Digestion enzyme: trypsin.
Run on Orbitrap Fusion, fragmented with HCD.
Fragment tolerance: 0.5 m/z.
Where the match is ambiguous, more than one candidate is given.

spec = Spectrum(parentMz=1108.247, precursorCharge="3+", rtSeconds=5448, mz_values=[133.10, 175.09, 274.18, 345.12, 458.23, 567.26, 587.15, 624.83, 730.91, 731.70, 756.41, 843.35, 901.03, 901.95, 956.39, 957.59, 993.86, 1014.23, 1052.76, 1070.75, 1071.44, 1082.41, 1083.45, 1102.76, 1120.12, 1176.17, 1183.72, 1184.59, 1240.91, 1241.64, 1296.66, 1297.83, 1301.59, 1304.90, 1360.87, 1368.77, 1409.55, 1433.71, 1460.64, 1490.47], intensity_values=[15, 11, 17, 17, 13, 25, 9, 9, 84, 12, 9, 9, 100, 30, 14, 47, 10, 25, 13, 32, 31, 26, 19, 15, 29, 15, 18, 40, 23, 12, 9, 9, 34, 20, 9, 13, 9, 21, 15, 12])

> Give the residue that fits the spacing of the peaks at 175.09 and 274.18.
Difference 99.09, in line with valine (V) (residue mass 99.07).

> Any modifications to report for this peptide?
No.

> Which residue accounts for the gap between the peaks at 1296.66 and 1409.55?
Subtraction gives 112.89, which matches the residue mass of leucine or isoleucine (L/I) (113.08).

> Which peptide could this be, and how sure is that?
1. SEQLEQQLQVLLLPKDPDDERNAFLEVR, probability 99%

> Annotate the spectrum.
m/z 175.09: y1
m/z 274.18: y2
m/z 345.12: b3
m/z 458.23: b4
m/z 567.26: y9++
m/z 587.15: b5
m/z 624.83: y10++
m/z 730.91: y12++
m/z 843.35: b7
m/z 901.03: y15++
m/z 956.39: b8
m/z 957.59: y16++
m/z 993.86: y25+++
m/z 1014.23: y17++
m/z 1070.75: y18++
m/z 1120.12: y19++
m/z 1183.72: b10
m/z 1184.59: y20++
m/z 1240.91: y21++
m/z 1296.66: b11
m/z 1297.83: b11 iso1
m/z 1304.90: y22++
m/z 1368.77: y23++
m/z 1409.55: b12
m/z 1433.71: y24++
m/z 1460.64: y12

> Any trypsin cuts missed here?
2, namely after K15 and R21.

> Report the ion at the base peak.
For m/z 901.03, the assignment is y15++: the last 15 residues (PKDPDDERNAFLEVR), charge 2+.

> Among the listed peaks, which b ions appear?
b3, b4, b5, b7, b8, b10, b11 and b12.

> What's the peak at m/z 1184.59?
For m/z 1184.59, the assignment is y20++: the last 20 residues (QVLLLPKDPDDERNAFLEVR), charge 2+.